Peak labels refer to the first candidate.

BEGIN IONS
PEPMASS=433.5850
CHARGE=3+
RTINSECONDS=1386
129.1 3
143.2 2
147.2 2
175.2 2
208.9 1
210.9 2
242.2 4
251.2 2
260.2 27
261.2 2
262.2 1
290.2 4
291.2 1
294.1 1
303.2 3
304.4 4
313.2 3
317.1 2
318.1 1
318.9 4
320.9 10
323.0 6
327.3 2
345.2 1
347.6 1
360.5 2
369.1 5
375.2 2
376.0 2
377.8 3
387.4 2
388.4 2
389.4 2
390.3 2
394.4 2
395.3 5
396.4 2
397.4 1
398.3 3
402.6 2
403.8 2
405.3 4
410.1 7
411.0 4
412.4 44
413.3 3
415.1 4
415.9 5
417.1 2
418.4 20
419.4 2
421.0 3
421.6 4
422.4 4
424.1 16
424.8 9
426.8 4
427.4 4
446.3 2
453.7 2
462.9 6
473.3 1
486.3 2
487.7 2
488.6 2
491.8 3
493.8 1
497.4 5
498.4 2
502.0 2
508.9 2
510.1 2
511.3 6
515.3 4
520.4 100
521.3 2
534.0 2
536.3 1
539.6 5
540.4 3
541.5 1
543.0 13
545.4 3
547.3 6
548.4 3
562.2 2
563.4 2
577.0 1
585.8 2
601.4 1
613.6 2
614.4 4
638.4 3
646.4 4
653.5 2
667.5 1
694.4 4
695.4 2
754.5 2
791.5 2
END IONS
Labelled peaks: 147.2 -> y1 | 260.2 -> y2 | 418.4 -> b7-H2O++ | 446.3 -> y4 | 520.4 -> b9++ | 545.4 -> y5 | 646.4 -> y6
Best hit: [+57.0215]-DRKPVTVADLK
P(correct): 0.35
Next best: DRK[+57.0215]PVTVADLK - 0.25; D[+57.0215]RKPVTVADLK - 0.20
The fragments leave the site open.

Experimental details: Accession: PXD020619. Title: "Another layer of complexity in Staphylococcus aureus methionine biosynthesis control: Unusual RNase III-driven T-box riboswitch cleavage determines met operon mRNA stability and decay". Sampled organism(s): Staphylococcus aureus subsp. aureus str. Newman. Recorded for this sample: strain: Newman; material: cells; medium: chemically defined medium without methionine; treatment: methionine addition after methionine deprivation; dose: 10 mM methionine; time: 60 min after methionine addition; method: Orbitrap Elite, label-free. Peptides were generated by digestion with trypsin. The spectra were recorded with CID fragmentation. Fragment masses are of low resolution, good to about 0.5 m/z.